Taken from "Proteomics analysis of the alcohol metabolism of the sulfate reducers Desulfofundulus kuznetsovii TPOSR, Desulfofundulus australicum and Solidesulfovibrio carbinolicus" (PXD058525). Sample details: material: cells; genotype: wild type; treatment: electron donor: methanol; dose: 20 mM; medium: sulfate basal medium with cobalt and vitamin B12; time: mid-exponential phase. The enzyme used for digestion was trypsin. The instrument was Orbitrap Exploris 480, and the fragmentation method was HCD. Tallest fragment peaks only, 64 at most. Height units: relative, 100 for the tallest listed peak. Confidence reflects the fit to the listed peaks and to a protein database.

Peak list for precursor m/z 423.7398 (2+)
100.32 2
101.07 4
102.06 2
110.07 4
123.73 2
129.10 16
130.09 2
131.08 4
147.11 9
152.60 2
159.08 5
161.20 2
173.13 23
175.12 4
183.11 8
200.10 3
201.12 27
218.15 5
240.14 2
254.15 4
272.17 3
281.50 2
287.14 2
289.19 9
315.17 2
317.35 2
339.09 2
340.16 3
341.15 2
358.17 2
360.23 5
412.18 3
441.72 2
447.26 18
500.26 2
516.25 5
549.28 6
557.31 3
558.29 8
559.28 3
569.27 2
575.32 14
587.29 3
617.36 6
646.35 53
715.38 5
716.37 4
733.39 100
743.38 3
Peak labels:
147.11 → y1 +K
218.15 → y2 +A
289.19 → y3 +A
360.23 → y4 +A
447.26 → y5 +S
575.32 → y6 +Q
646.35 → y7 +A
733.39 → y8 +S
201.12 → b2 +IS
558.29 → b6
129.10 → y1-H2O
130.09 → y1-NH3
557.31 → y6-H2O
315.17 → y7-NH3(2+)
715.38 → y8-H2O
183.11 → b2-H2O
254.15 → b3-H2O
173.13 → a2
131.08 → internal SA-CO
159.08 → internal SA
200.10 → internal AQ
287.14 → internal SAQ
358.17 → internal AQSA
101.07 → immonium Q
Best match: ISAQSAAAK, 99%
PTMs: none
Formula: C35H63N11O13
Share of listed intensity explained: 82%
Protein match: ATP synthase subunit b (atpF, A0A4P6HQP9)
Observed mass: 845.465 Da
Termini: one end was not made by the enzyme
Order taken from the database: none